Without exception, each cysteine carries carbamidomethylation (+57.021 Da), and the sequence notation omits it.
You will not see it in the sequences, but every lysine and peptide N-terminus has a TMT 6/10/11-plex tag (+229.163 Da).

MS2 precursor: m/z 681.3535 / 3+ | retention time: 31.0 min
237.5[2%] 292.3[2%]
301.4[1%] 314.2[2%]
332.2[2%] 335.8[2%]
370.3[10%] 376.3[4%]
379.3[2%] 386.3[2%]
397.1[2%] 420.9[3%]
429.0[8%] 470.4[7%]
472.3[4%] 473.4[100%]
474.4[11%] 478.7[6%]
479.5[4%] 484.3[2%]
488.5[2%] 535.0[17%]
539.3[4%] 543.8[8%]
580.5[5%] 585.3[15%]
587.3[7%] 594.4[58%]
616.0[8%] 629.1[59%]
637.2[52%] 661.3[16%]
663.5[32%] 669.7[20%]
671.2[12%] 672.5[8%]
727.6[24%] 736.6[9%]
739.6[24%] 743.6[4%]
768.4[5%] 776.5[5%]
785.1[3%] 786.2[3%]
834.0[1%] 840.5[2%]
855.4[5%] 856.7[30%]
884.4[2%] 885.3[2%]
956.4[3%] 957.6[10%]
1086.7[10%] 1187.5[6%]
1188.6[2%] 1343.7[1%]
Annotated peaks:
y1 376.3
y2 473.4
y4 768.4
y5 855.4
y6 956.4
y6 2+ 478.7
b2 488.5
b3 587.3
b5 743.6
b6 856.7
b7 957.6
b8 1086.7
y5-H3PO4 2+ 379.3
b10-H2O 2+ 629.1
b11-H3PO4 1343.7
b11-H3PO4 2+ 672.5
b12-H3PO4 2+ 736.6
b12-H2O 2+ 776.5
b13-H3PO4 2+ 785.1
b8-H2O 2+ or y7-NH3 2+ 535.0
y2 13C 474.4
Candidate: EEVVGLTETSS[Phospho]QPK
Match confidence: 95%
Modified residues: phosphorylation on S11 | Formula: C79[13C]8H147N18[15N]2O33P | Calculated monoisotopic mass: 2041.0386 Da | Bond coverage: 10 of 13 | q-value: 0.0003 | Protein match: B-lymphocyte antigen CD20 (MS4A1, P11836) | Protein positions: 244-257 | Stretches of unproven order: E1-E2, V4-G5, S11-Q12

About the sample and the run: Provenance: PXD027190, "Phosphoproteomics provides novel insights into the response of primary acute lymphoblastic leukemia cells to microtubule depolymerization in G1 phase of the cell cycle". The biological source of the sample is Homo sapiens. RIPA lysis, FASP trypsin/LysC digestion, TMT10-plex labelling, TiO2 and Fe-NTA phosphopeptide enrichment, basic pH RP fractionation into 18 super-fractions, nanoLC C18, Orbitrap Fusion Lumos SPS-MS3. Conditions of this sample: strain: ALL-5 primary acute lymphoblastic leukemia cells; material: cells (G1 phase, elutriated); health: acute lymphoblastic leukemia; medium: Iscove's Modified Dulbecco's Medium with supplements; extract: phosphopeptide enriched (TiO2 and Fe-NTA). Cleaved with trypsin. Instrument used: Orbitrap Fusion Lumos. Expect fragment mass errors of up to 0.5 m/z.